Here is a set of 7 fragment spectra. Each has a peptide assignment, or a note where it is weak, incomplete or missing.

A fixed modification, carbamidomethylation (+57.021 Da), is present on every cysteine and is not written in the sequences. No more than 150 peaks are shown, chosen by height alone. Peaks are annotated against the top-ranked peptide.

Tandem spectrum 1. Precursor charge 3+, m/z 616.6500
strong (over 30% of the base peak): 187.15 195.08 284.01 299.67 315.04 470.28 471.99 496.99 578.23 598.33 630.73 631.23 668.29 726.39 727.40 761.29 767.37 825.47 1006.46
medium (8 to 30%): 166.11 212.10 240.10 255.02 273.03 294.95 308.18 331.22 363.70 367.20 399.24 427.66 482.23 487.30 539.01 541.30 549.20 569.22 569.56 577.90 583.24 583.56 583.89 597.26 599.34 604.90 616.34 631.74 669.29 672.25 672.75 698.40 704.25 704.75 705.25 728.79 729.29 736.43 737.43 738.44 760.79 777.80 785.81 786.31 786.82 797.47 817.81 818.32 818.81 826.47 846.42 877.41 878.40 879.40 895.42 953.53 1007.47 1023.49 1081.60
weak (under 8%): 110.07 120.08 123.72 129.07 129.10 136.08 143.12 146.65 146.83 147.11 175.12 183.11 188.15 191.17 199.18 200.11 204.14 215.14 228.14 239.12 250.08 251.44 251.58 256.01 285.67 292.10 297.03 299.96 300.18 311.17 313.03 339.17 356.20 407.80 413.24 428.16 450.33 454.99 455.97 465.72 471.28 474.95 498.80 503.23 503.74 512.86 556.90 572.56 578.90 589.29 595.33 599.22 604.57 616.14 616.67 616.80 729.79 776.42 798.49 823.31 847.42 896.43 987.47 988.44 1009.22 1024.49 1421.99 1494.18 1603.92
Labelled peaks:
  147.11 y1
  204.14 y2
  367.20 y3
  482.23 y4
  597.26 y5
  668.29 y6
  767.37 y7
  895.42 y8
  1023.49 y9
  846.42 y15 2+
  399.24 b3
  470.28 b4
  598.33 b5
  299.67 b5 2+
  726.39 b6
  363.70 b6 2+
  825.47 b7
  413.24 b7 2+
  953.53 b8
  541.30 b9 2+
  129.10 y1-H2O
  877.41 y8-H2O
  878.40 y8-NH3
  1006.46 y9-NH3
  503.23 y9-H2O 2+
  698.40 a6
  797.47 a7
  356.20 QQV internal
  136.08 immonium Y
  300.18 b5 2+ isotope
  471.28 b4 isotope
  503.74 y9-H2O 2+ isotope
  599.34 b5 isotope
  669.29 y6 isotope
  727.40 b6 isotope
  826.47 b7 isotope
  879.40 y8-NH3 isotope
  896.43 y8 isotope
  1007.47 y9-NH3 isotope
  1024.49 y9 isotope
Best match: RELAQQVQQVADDYGK - very strong

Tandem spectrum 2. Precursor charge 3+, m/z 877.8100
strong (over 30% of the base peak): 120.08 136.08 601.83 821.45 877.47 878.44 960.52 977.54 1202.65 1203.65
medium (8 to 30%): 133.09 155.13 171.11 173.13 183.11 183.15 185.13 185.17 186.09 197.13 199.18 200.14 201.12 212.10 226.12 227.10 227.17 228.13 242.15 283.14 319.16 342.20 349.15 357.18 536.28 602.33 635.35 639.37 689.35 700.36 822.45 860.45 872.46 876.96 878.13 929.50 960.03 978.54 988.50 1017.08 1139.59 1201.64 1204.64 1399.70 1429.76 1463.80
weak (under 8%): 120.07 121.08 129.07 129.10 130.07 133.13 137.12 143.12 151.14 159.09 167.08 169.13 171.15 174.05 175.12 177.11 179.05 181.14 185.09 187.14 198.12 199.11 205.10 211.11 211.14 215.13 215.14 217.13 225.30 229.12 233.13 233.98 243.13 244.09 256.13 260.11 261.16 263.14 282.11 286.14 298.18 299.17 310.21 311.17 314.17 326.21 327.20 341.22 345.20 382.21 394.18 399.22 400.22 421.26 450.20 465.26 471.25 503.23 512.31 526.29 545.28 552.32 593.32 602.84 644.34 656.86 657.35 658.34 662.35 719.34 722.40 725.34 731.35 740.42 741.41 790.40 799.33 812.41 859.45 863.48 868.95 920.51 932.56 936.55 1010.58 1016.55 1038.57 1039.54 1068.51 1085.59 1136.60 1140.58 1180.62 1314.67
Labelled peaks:
  175.12 y1
  421.26 y3
  536.28 y4
  635.35 y5
  821.45 y7
  920.51 y8
  977.54 y9
  1202.65 y11
  601.83 y11 2+
  1429.76 y13
  227.17 b2
  342.20 b3
  526.29 b5
  639.37 b6
  740.42 b7
  1038.57 b10
  1201.64 b11
  960.52 y9-NH3
  593.32 y11-NH3 2+
  656.86 y12-H2O 2+
  1136.60 y21-NH3 2+
  722.40 b7-H2O
  199.18 a2
  143.12 LG-CO internal
  167.08 PS-H2O internal
  171.11 LG internal
  173.13 SI-CO internal
  183.11 SI-H2O internal
  185.09 PS internal
  186.09 GQ internal
  198.12 QP-CO internal
  200.14 VQ-CO internal
  201.12 SI internal
  226.12 QP internal
  228.13 VQ internal
  229.12 LD internal
  263.14 YV internal
  283.14 PQG internal
  298.18 PSI internal
  299.17 LGQ internal
  314.17 VVD internal
  349.15 GQY internal
  382.21 PQGV internal
  400.22 TLGQ internal
  512.31 PSITL internal
  120.08 immonium F
  136.08 immonium Y
  121.08 immonium F isotope
  602.33 y11 2+ isotope
  602.84 y11 2+ 2nd isotope
  822.45 y7 isotope
  978.54 y9 isotope
  1203.65 y11 isotope
Best match: LLDPSITLGQYVQPQGVSVVDFVR with an M+1 precursor - moderate or LLDPSITLGQYVQ(+0.98)PQGVSVVDFVR - very weak

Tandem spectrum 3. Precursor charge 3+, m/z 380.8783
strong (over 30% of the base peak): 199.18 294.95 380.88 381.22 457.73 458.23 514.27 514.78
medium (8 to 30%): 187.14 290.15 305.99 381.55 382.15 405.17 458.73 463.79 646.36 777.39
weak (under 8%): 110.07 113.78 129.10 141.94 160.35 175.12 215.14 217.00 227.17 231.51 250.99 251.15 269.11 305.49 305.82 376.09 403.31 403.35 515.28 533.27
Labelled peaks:
  175.12 y1
  290.15 y2
  405.17 y3
  533.27 y4
  646.36 y5
  777.39 y6
  457.73 y7 2+
  305.49 y7 3+
  514.27 y8 2+
  227.17 b2
  199.18 a2
  380.88 p 3+
  251.15 LH internal
  269.11 HM internal
  110.07 immonium H
  305.82 y7 3+ isotope
  458.23 y7 2+ isotope
  458.73 y7 2+ 2nd isotope
  514.78 y8 2+ isotope
  515.28 y8 2+ 2nd isotope
Best match: LLHMLKDDR - very strong

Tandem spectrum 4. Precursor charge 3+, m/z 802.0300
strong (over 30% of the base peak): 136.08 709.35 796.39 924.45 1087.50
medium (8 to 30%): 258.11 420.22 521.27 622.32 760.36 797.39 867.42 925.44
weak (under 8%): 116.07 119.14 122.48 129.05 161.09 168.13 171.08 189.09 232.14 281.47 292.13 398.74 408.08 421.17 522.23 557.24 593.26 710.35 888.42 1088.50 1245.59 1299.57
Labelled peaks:
  232.14 y2
  420.22 y4
  521.27 y5
  622.32 y6
  709.35 y7
  796.39 y8
  867.42 y9
  924.45 y10
  1087.50 y11
  1245.59 y13
  189.09 b2
  171.08 b2-H2O
  258.11 b3-H2O
  421.17 b4-H2O
  522.23 b5-H2O
  593.26 b6-H2O
  1299.57 b13-H2O
  161.09 a2
  292.13 YGA internal
  136.08 immonium Y
  797.39 y8 isotope
  925.44 y10 isotope
  1088.50 y11 isotope
Best match: TSSYTAQEYGAGTYGASSTTSTGR - strong

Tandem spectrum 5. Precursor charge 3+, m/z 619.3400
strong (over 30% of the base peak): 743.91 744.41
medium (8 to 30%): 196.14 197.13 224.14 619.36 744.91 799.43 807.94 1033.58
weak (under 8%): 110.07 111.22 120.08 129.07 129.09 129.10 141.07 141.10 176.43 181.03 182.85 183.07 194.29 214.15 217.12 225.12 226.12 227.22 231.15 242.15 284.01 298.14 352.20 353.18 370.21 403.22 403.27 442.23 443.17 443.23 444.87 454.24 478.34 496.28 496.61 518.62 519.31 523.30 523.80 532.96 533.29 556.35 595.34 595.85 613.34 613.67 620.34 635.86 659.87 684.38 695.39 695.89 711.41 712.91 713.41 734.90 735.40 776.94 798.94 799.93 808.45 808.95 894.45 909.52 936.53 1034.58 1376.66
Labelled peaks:
  217.12 y2
  442.23 y5
  711.41 y7
  936.53 y9
  1033.58 y10
  595.34 y11 2+
  659.87 y12 2+
  695.39 y13 2+
  743.91 y14 2+
  496.28 y14 3+
  807.94 y15 2+
  242.15 b2
  370.21 b3
  734.90 y14-H2O 2+
  735.40 y14-NH3 2+
  798.94 y15-H2O 2+
  799.43 y15-NH3 2+
  224.14 b2-H2O
  225.12 b2-NH3
  352.20 b3-H2O
  353.18 b3-NH3
  403.22 b7-H2O 2+
  214.15 a2
  613.34 p-H2O 3+
  129.07 GA internal
  226.12 QP internal
  298.14 PAE internal
  454.24 PAER internal
  496.61 y14 3+ isotope
  595.85 y11 2+ isotope
  613.67 p-H2O 3+ isotope
  695.89 y13 2+ isotope
  744.41 y14 2+ isotope
  744.91 y14 2+ 2nd isotope
  799.93 y15-NH3 2+ isotope
  808.45 y15 2+ isotope
  808.95 y15 2+ 2nd isotope
  1034.58 y10 isotope
Best match: QLQPAERPPQLRPGAPT - strong

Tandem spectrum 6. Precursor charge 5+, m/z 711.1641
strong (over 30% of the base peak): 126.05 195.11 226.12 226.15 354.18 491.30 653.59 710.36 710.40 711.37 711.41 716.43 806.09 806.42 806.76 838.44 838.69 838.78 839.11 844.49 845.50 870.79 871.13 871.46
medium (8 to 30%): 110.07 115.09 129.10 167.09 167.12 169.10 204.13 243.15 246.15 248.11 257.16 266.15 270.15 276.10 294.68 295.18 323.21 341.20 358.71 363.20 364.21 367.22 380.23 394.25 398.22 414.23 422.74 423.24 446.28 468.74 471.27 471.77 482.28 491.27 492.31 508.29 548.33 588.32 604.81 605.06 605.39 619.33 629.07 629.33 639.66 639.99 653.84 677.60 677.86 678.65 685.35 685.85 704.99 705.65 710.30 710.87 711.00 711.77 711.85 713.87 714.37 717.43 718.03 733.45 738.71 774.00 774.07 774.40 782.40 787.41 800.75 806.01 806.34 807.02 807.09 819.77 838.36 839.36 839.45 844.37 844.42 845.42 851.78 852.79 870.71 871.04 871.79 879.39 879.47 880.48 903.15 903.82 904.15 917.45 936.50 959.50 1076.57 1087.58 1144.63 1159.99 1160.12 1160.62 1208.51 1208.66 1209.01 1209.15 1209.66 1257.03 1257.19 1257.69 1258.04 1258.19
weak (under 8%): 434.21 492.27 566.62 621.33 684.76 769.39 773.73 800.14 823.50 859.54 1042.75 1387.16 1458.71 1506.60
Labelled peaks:
  204.13 y2
  398.22 y4
  468.74 y9 2+
  713.87 y13 2+
  639.66 y17 3+
  226.15 b2
  323.21 b3
  491.30 b5
  246.15 b5 2+
  294.68 b6 2+
  358.71 b7 2+
  422.74 b8 2+
  471.27 b9 2+
  243.15 y3-H2O
  414.23 b8-NH3 2+
  110.07 immonium H
  295.18 b6 2+ isotope
  423.24 b8 2+ isotope
  471.77 b9 2+ isotope
  492.31 b5 isotope
  639.99 y17 3+ isotope
  714.37 y13 2+ isotope
Best match: KPPPAPQQPPPPPAPHPQQHPQQHPQNQAHGKG with an M+1 precursor - moderate or KPPPAPQQPPPPPAPHPQQ(+0.98)HPQQHPQNQAHGKG - very weak or KPPPAPQQPPPPPAPHPQ(+0.98)QHPQQHPQNQAHGKG - very weak

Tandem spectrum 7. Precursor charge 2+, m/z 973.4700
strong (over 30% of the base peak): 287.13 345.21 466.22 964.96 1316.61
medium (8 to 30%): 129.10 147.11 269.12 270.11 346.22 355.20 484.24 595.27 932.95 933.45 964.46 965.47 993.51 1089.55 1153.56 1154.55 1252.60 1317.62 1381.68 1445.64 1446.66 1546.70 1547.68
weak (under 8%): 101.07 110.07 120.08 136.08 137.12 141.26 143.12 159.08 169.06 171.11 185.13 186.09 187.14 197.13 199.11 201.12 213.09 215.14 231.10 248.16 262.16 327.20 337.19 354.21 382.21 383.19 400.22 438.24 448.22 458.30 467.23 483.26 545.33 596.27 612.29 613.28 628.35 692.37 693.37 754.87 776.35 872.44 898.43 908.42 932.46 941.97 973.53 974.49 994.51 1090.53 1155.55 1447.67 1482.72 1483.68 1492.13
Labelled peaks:
  147.11 y1
  248.16 y2
  345.21 y3
  458.30 y4
  545.33 y5
  692.37 y6
  993.51 y9
  1153.56 y10
  1316.61 y11
  1445.64 y12
  1546.70 y13
  186.09 b2
  287.13 b3
  400.22 b4
  129.10 y1-H2O
  327.20 y3-H2O
  1482.72 y13-CH4SO
  169.06 b2-NH3
  269.12 b3-H2O
  270.11 b3-NH3
  382.21 b4-H2O
  383.19 b4-NH3
  483.26 b5-H2O
  484.24 b5-NH3
  612.29 b6-H2O
  613.28 b6-NH3
  776.35 b7-NH3
  101.07 a1
  964.46 p-H2O 2+
  159.08 GT internal
  171.11 PT-CO internal
  187.14 TL-CO internal
  197.13 TL-H2O internal
  199.11 PT internal
  201.12 SL internal
  215.14 TL internal
  231.10 TE internal
  136.08 immonium Y
  346.22 y3 isotope
  693.37 y6 isotope
  994.51 y9 isotope
  1317.62 y11 isotope
Best match: QGTLTEYCSTLM(+15.99)SLPTK - very strong

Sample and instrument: In terms of species, the sample is from Homo sapiens. Spectra were acquired by HCD fragmentation.